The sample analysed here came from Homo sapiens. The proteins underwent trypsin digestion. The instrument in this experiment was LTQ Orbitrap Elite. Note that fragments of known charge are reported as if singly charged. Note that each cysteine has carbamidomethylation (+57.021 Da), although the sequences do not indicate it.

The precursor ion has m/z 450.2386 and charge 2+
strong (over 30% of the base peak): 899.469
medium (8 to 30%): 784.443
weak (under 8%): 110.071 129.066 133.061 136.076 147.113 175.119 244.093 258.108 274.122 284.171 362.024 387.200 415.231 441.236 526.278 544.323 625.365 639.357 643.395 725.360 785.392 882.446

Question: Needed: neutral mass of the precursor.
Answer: In daltons, 898.463, from (m/z − 1.00728) × 2.

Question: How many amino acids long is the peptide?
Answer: It contains 7 residues.

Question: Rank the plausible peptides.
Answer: DQIRPDR
Chance of being right: 95%

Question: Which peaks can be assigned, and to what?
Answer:
175.12  y1
244.09  b2
387.20  y3
441.24  precursor-H2O 2+
526.28  y4-NH3
639.36  y5-NH3
725.36  b6
784.44  y6
899.47  precursor

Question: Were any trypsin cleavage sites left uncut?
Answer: Count: 0.

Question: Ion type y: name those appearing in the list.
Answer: y1, y3 and y6.

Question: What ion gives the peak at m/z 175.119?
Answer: The ion y1 accounts for m/z 175.119: the last residue (R), charge 1+.